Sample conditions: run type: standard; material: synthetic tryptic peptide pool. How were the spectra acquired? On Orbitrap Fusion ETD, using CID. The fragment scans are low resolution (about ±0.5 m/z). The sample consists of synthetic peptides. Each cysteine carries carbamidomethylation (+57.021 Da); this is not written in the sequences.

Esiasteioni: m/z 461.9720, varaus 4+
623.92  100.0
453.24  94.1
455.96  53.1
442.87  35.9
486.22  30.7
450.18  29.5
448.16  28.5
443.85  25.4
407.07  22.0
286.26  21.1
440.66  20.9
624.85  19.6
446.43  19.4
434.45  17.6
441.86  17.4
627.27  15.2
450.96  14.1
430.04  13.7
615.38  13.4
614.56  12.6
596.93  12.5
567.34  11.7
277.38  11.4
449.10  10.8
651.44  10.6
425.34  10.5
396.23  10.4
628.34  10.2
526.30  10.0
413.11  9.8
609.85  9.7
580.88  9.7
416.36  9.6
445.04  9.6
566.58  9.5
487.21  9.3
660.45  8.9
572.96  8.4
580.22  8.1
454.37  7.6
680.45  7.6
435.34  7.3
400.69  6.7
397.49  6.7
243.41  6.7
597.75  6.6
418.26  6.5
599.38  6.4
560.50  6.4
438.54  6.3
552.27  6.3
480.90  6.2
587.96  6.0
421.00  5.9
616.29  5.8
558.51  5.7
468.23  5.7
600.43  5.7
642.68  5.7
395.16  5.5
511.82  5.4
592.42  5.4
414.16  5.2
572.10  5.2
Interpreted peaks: 413.11: y3 | 526.30: y4 | 627.27: y5 | 442.87: y7 2+ | 511.82: y8 2+ | 580.22: y9 2+ | 623.92: y10 2+ | 680.45: y11 2+ | 486.22: b4 | 599.38: b5 | 480.90: b8 2+ | 609.85: b10 2+ | 660.45: b11 2+ | 395.16: y3-H2O | 468.23: b4-H2O | 487.21: b4 iso1
Shortlist:
  NRNTLSHHEETLQHE (0.99)
Chemical formula: C75H117N27O28
Error: +1.5 ppm
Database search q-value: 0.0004
Neutral mass: 1843.859 Da
Termini: one end was not made by the enzyme